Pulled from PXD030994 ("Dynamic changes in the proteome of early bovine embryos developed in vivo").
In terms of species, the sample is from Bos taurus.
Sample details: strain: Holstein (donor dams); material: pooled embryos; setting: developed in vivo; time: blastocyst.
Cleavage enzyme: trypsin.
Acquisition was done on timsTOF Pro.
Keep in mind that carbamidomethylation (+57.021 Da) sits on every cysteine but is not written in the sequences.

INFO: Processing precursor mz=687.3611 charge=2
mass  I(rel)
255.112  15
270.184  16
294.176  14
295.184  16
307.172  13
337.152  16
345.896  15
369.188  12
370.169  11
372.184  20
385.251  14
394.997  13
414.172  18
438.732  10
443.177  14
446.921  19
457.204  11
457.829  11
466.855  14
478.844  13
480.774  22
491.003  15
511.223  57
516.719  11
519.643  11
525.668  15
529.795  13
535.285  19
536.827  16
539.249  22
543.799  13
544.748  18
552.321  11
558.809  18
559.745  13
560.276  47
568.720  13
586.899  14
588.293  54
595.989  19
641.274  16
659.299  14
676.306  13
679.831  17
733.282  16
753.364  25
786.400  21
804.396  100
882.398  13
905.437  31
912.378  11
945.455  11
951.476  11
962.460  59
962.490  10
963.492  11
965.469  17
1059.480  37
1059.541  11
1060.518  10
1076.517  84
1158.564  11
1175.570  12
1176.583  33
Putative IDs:
- VVVNGTPFHEFK (prob. 0.99)
Mods: none
Chemical formula: C65H96N16O17
Theoretical neutral mass: 1372.7139 Da
Error: -4.6 ppm
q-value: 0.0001
Peak identities:
- y(2), 294.176
- y(4), 560.276
- y(6), 804.396
- y(7), 905.437
- y(8), 962.460
- y(9), 1076.517
- y(10), 1175.570
- y(10)++, 588.293
- b(9), 951.476
- y(9)-NH3, 1059.480
- int NGTP, 370.169
- int VNGT, 372.184
- int FHE, 414.172
- int PFHE, 511.223